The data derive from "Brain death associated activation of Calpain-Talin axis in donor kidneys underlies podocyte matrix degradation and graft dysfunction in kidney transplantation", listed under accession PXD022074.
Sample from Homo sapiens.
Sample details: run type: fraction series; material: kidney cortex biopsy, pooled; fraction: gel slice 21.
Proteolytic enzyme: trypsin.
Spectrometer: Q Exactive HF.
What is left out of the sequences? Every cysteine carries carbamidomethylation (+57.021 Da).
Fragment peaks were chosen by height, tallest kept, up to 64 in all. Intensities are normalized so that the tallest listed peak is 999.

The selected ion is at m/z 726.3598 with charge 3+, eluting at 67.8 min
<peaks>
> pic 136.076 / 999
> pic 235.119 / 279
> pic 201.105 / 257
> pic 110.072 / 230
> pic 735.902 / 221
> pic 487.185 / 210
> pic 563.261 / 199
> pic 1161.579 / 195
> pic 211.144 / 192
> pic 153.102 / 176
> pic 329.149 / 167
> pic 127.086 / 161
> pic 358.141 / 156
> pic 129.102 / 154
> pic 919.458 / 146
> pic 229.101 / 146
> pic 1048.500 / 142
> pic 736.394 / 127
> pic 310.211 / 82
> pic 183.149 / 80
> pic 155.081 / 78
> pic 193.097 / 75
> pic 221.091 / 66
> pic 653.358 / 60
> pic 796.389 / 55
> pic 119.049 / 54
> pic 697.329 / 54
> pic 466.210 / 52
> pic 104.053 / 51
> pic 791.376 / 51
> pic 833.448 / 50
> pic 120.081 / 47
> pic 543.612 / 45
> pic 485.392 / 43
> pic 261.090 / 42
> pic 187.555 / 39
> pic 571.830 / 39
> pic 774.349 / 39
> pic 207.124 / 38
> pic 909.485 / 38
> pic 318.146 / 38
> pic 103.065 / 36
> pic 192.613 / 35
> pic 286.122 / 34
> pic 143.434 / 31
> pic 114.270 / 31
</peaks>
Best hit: YGPMEEPLVIEKDLPHYF (very high)
Modifications: none
Precursor mass error: +1.1 ppm
Bond coverage: 10 of 17
Protein: Phospholipid hydroperoxide glutathione peroxidase GPX4 (GPX4, P36969)
Residues: 180-197
Organism: Homo sapiens
Order not shown by the fragments: Y1-G2, M4-E6, P7-V9, D13-L14, Y17-F18
Peak annotations: 136.08 [immonium Y]; 235.12 [int PH]; 201.11 [int PM-CO]; 110.07 [immonium H]; 735.90 [y12++]; 487.19 [int PMEE]; 563.26 [y4+]; 1161.58 [y9+]; 211.14 [int PL]; 329.15 [y2+]; 127.09 [int GP-CO]; 358.14 [int PME]; 919.46 [y7+]; 229.10 [int PM]; 1048.50 [y8+]; 310.21 [int PLV]; 183.15 [int PL-CO]; 155.08 [int GP]; 193.10 [a2+]; 221.09 [b2+]; 466.21 [y3+]; 104.05 [immonium M]; 791.38 [y6+]; 120.08 [immonium F]; 261.09 [int ME]; 207.12 [int PH-CO]; 318.15 [b3+]; 286.12 [int GPM]